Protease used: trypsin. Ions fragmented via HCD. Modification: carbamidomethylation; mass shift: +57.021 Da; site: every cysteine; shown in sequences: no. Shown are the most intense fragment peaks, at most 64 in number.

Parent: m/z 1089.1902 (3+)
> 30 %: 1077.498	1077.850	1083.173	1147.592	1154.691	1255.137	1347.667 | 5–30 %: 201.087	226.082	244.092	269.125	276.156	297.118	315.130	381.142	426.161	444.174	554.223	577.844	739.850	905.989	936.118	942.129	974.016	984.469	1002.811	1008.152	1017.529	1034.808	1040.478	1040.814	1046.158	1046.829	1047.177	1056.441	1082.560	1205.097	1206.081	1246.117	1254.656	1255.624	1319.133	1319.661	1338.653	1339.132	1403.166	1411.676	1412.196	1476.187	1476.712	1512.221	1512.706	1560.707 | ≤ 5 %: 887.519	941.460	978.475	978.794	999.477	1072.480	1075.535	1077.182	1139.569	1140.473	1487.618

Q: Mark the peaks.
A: 201.087 [internal AE], 226.082 [b2-H2O], 244.092 [b2], 276.156 [y2], 297.118 [b3-H2O], 315.130 [b3], 426.161 [b4-H2O], 444.174 [b4], 554.223 [b5-H2O], 577.844 [y10²⁺], 887.519 [y7], 974.016 [y17²⁺], 1008.152 [y27³⁺], 1017.529 [y18²⁺], 1056.441 [b19²⁺], 1083.173 [precursor-H2O³⁺], 1140.473 [b21²⁺], 1147.592 [y20²⁺], 1154.691 [y10], 1205.097 [y21²⁺], 1246.117 [y22-NH3²⁺], 1254.656 [y22²⁺], 1319.133 [y23²⁺], 1338.653 [y24-H2O²⁺], 1339.132 [y24-NH3²⁺], 1347.667 [y24²⁺], 1403.166 [y25-NH3²⁺], 1411.676 [y25²⁺]

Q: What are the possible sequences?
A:
1. ENAEQGEVDMESHRNANAEPAVQRTLLEK 99%